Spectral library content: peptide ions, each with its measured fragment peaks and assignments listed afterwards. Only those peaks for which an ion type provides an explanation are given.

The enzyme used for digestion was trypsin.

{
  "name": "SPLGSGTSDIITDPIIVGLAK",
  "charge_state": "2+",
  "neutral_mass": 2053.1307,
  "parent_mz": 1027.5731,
  "mass": [129.10,157.10,201.12,218.15,242.15,268.16,280.17,298.18,355.20,388.25,442.23,487.32,582.29,669.32,687.33,802.36,810.54,897.43,915.44,925.57,1010.52,1139.71,1226.59,1244.60,1252.80,1341.65,1367.81,1454.73,1555.90,1612.91,1756.97,1967.12,2054.12],
  "rel": [351,293,87,134,70,59,132,129,161,373,87,346,131,67,73,291,1000,171,265,210,112,505,55,352,209,130,152,61,84,151,108,138,809],
  "ion": ["y(1)-18","a(2)","y(2)-17","y(2)","int GLA","int PLG","b(3)-18","b(3)","b(4)","y(4)","b(5)","y(5)","b(7)-18","b(8)-18","b(8)","b(9)","y(8)","b(10)-18","b(10)","y(9)","b(11)-18","y(11)","b(13)-18","b(13)","y(12)","b(14)","y(13)","b(15)","y(15)","y(16)","y(18)","y(20)","precursor"]
}
Confidence in the match: very high, 99%

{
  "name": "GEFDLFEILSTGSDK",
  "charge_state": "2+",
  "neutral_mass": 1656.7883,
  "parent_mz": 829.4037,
  "mass": [102.05,120.08,129.10,147.11,187.07,334.14,349.17,431.15,449.17,507.24,534.25,562.25,594.27,689.35,707.36,820.44,931.47,949.48,1096.55,1209.64,1324.67],
  "rel": [58,724,297,228,352,83,66,62,202,266,130,144,616,123,582,473,136,693,1000,243,202],
  "ion": ["imm. E","imm. F","y(1)-18","y(1)","b(2)","b(3)","y(3)","b(4)-18","b(4)","y(5)","a(5)","b(5)","y(6)","y(7)-18","y(7)","y(8)","y(9)-18","y(9)","y(10)","y(11)","y(12)"]
}
Confidence in the match: very high, 99%